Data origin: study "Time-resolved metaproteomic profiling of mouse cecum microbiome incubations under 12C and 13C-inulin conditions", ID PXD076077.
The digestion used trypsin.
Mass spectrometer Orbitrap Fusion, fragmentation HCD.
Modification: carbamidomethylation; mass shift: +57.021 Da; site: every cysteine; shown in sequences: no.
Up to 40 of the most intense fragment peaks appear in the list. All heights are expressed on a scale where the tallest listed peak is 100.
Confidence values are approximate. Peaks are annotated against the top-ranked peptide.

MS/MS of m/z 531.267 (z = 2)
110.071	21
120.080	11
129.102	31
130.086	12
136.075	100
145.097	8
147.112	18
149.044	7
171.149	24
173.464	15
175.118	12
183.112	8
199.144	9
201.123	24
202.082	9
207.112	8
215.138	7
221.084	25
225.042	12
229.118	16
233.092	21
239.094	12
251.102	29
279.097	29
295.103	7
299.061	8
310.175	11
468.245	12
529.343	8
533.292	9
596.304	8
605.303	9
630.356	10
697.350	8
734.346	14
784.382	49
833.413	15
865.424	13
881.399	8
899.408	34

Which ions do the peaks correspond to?
110.071  Imm-H
129.102  y(1)-H2O
130.086  y(1)-NH3
136.075  Imm-Y
147.112  y(1)
201.123  a(2)
229.118  b(2)
310.175  b(3)-H2O
605.303  y(5)
734.346  y(6)
833.413  y(7)

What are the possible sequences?
EVVEYAHSK (0.99)

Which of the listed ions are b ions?
b2.

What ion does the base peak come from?
The peak at m/z 136.075 is Imm-Y: the immonium ion of tyrosine.